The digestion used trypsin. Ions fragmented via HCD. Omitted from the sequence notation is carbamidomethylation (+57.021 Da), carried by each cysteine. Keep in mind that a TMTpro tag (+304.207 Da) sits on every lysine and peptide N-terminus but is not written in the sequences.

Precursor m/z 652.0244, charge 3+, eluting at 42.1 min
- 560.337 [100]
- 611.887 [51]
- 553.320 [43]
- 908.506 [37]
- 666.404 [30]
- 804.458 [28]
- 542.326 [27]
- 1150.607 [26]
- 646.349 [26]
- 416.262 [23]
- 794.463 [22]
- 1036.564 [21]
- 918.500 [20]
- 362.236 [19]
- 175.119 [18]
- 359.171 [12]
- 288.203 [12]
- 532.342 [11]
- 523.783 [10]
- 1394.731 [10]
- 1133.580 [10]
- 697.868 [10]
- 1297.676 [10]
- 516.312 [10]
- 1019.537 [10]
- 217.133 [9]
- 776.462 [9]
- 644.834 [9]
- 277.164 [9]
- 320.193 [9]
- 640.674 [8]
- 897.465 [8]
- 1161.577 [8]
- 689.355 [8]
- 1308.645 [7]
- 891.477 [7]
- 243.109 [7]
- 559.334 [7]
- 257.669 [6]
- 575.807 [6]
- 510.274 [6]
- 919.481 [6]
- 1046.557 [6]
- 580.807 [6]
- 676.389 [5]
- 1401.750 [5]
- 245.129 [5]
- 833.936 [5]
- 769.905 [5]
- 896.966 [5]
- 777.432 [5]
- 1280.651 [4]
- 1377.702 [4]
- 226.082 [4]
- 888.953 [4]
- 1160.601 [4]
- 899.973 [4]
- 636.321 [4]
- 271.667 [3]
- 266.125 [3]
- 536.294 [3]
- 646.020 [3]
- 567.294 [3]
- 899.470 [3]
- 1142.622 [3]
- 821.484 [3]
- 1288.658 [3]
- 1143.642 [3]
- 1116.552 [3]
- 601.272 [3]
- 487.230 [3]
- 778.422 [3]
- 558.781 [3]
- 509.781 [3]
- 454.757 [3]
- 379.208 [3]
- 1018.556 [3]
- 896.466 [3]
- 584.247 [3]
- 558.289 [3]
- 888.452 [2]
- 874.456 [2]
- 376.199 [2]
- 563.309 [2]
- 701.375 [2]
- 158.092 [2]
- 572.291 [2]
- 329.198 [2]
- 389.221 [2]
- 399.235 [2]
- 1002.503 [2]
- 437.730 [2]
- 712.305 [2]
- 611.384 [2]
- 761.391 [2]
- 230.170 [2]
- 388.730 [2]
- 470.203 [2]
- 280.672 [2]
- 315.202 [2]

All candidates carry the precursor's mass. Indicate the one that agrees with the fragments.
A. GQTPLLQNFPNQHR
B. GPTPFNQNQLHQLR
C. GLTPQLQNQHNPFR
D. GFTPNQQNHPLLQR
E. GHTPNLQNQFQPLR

The peptide is GPTPFNQNQLHQLR (B).

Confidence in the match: very strong
Fragment annotation: 175.119 -> y1, 288.203 -> y2, 416.262 -> y3, 553.320 -> y4, 277.164 -> y4++, 666.404 -> y5, 794.463 -> y6, 908.506 -> y7, 454.757 -> y7++, 1036.564 -> y8, 1150.607 -> y9, 575.807 -> y9++, 1297.676 -> y10, 1394.731 -> y11, 697.868 -> y11++, 362.236 -> b1, 560.337 -> b3, 804.458 -> b5, 918.500 -> b6, 1046.557 -> b7, 1160.601 -> b8, 1288.658 -> b9, 1401.750 -> b10, 769.905 -> b11++, 833.936 -> b12++, 158.092 -> y1-NH3, 399.235 -> y3-NH3, 536.294 -> y4-NH3, 777.432 -> y6-NH3, 389.221 -> y6-NH3++, 891.477 -> y7-NH3, 1019.537 -> y8-NH3, 510.274 -> y8-NH3++, 1133.580 -> y9-NH3, 567.294 -> y9-NH3++, 1280.651 -> y10-NH3, 1377.702 -> y11-NH3, 689.355 -> y11-NH3++, 542.326 -> b3-H2O, 761.391 -> b11-NH3++, 532.342 -> a3, 776.462 -> a5, 646.020 -> prec-H2O+++, 646.349 -> prec-NH3+++, 217.133 -> internal-PF-CO, 243.109 -> internal-NQ, 245.129 -> internal-PF, 266.125 -> internal-HQ, 359.171 -> internal-PFN, 379.208 -> internal-QLH, 487.230 -> internal-PFNQ, 601.272 -> internal-PFNQN